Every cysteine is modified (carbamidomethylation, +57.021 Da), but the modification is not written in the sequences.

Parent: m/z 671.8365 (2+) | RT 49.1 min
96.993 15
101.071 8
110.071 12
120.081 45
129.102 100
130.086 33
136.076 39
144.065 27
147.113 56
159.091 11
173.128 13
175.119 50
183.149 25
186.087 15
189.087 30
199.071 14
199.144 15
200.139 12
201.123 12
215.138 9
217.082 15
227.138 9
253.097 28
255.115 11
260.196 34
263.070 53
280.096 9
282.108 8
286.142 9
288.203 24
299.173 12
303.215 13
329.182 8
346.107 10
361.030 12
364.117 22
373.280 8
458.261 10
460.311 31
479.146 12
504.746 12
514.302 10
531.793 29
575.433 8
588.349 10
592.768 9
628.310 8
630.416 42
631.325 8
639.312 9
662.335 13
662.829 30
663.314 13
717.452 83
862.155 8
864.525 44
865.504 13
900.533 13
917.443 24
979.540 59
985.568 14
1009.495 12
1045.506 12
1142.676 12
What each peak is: 129.10: y1-H2O, 717.45: y7, 979.54: y9, 147.11: y1, 263.07: M[Oxidation]D internal, 120.08: immonium F, 864.53: y8, 630.42: y6, 260.20: y2, 130.09: y1-NH3, 460.31: y4, 189.09: a2, 662.83: prec-H2O²⁺, 364.12: b3, 217.08: b2, 199.07: b2-H2O, 173.13: LS-CO internal, 663.31: prec-NH3²⁺, 201.12: LS internal, 479.15: b4, 346.11: b3-H2O, 373.28: y3
Match: DTM[Oxidation]DFSGLSLIK
Est. probability: 99%
Mods: oxidation on M3
Elemental formula: C58H95N13O21S
Calculated monoisotopic mass: 1341.6486 Da
Error: +7.3 ppm
Protein's organism: Mus musculus
Precursor neutral mass: 1341.658 Da
Order taken from the database: D1-T2, G7-L8

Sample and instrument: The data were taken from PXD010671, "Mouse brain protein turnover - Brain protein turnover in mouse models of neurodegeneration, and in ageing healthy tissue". Species sampled: Mus musculus. Digested with trypsin. Instrument used: Q Exactive. Fragmentation used: HCD.